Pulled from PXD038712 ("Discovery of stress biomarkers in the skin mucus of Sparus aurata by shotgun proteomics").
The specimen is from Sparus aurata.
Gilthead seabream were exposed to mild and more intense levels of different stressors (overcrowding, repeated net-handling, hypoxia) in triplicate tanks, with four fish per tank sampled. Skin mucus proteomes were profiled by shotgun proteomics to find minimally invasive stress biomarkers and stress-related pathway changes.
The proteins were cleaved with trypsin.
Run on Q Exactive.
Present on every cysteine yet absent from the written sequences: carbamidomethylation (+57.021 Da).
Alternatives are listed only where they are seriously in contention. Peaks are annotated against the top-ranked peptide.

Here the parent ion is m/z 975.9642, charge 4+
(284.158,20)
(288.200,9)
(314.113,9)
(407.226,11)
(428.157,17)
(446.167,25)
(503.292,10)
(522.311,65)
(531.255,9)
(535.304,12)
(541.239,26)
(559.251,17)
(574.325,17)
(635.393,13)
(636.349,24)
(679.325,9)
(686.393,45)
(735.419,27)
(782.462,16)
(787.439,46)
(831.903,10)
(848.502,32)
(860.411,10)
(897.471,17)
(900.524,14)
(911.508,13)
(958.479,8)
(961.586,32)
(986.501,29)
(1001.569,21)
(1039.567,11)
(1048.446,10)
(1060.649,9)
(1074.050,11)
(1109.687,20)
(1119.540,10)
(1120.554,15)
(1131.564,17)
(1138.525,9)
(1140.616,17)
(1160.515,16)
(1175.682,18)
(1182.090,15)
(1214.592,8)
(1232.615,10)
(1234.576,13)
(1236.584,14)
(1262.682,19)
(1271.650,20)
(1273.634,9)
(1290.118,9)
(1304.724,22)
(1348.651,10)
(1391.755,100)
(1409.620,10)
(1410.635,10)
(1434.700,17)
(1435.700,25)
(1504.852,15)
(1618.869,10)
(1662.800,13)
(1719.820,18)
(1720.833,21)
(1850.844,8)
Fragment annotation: {"b3-H2O+": 284.158, "y2+": 288.200, "y4+": 522.311, "y5+": 635.393, "y6+": 782.462, "y13++": 831.903, "y14++": 860.411, "y7+": 911.508, "y8+": 1039.567, "y19-NH3++": 1138.525, "y9+": 1140.616, "y10+": 1271.650, "y11+": 1434.700, "y11+ isotope": 1435.700, "y13+": 1662.800, "y14+": 1719.820, "y14+ isotope": 1720.833, "y15+": 1850.844}
Best candidate: STLQETTAEGM(ox)QTTLNTNLMGPMYMTQEFLPHLR - 65% or STLQETTAEGMQTTLNTNLM(ox)GPMYMTQEFLPHLR - 20%
Localization is not certain.